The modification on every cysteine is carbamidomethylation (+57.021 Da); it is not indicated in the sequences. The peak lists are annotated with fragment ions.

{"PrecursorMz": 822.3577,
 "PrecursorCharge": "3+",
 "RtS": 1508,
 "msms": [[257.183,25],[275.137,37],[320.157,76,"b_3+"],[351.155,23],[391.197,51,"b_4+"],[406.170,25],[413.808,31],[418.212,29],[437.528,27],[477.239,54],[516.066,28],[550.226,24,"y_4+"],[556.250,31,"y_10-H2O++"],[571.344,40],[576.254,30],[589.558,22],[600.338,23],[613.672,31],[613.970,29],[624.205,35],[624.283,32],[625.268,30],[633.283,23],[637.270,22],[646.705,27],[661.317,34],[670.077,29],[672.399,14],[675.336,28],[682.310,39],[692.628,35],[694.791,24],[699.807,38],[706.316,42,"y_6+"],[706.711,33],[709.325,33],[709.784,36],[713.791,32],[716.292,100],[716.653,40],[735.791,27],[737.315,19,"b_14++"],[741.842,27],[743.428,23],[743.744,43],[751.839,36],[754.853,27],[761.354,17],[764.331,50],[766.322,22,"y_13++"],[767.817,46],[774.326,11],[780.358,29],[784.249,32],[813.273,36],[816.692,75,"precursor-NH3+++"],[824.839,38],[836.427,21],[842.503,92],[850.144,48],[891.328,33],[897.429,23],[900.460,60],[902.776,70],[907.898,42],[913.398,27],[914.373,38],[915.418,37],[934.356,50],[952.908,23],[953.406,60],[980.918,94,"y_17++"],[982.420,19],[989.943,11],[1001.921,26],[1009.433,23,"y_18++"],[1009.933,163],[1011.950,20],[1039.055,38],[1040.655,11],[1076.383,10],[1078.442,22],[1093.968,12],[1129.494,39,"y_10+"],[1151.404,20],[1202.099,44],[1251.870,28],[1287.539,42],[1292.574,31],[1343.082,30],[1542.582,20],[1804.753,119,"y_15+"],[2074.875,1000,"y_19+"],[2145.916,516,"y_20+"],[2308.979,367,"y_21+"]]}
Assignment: GVYAGGGVCINCQHNTAGVNCEK (prob. 99%)
Molecular formula: C99H157N33O35S3; Theoretical neutral mass: 2464.0682 Da; Intensity explained: 48%; Protein match: Laminin subunit alpha-3 (Lama3, Q61789); Species: Mus musculus; Precursor neutral mass: 2464.051 Da; Order not shown by the fragments: G1-V2, G7-V8, C9-I10, N11-Q13, N15-A17, G18-V19, N20-K23

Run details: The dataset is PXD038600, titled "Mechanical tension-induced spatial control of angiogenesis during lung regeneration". Organism: Mus musculus. The digesting enzyme was trypsin. Instrument of acquisition: Q Exactive HF.